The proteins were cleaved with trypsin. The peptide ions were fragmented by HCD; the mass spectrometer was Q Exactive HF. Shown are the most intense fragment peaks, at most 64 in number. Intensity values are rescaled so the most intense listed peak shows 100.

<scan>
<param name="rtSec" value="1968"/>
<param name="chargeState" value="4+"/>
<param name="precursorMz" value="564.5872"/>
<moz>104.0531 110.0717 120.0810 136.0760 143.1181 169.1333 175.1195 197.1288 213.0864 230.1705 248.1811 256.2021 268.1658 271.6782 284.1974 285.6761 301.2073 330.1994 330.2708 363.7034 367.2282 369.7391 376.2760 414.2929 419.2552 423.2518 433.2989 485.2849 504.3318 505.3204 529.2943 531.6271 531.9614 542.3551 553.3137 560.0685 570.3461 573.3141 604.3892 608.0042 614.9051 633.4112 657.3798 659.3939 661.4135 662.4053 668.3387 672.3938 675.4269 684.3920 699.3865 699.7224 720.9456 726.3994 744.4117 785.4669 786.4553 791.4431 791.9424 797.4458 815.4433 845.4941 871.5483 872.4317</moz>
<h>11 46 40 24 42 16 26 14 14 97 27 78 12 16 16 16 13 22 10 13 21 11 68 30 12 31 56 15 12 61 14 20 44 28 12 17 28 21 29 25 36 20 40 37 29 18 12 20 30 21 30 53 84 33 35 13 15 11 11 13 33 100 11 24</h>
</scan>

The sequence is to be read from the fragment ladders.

With a charge of 4+, the precursor at m/z 564.5872 amounts to 2254.320 Da as a neutral molecule.

y series, read from the C-terminus, starting from water plus a proton (19.018):
y1 376.2760: +357.2582 = K(+229.16)
y2 505.3204: +129.0444 = E
y3 604.3892: +99.0688 = V
y4 675.4269: +71.0377 = A
y6 871.5483: +196.1214 = a gap (could be P + V, in either order)
Going from the last y ion to the whole peptide (MH+): 1383.78 = a gap (residues unknown)

Here is the b series, read from the N-terminus and starting from a proton (1.007):
b1 301.2073: +300.2000 = A with the terminal +229.16
b2 414.2929: +113.0856 = L/I
b3 542.3551: +128.0622 = Q
b4 657.3798: +115.0247 = D
b5 744.4117: +87.0319 = S
b6 815.4433: +71.0316 = A

Between the cleavages of b 815.4433 and y 871.5483, by the precursor mass: 569.34 = a gap (residues unknown)

What the steps support is [TMT6plex]-ALQDSA[569.34][196.1214]AVEK[TMT6plex]; they leave the rest open. Mass does not tell L from I, so L stands for either.

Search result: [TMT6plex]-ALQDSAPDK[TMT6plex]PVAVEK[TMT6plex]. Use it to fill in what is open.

PDK[TMT6plex] accounts for the 569.34 gap (calc. 569.338).
PV accounts for the 196.1214 gap (calc. 196.121).
Total: 2254.314 Da calculated, 2254.320 Da from the precursor.

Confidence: secure
Matched peaks:
tag ion 230.17
internal PVA 268.17
b(1) 301.21
y(1) 376.28
b(2) 414.29
y(2) 505.32
b(3) 542.36
internal PDK[TMT6plex] 570.35
y(3) 604.39
y(7)^2+ 614.91
b(4) 657.38
y(4) 675.43
y(9)^2+ 720.95
b(5)-H2O 726.40
b(5) 744.41
b(6)-H2O 797.45
b(6) 815.44
y(6) 871.55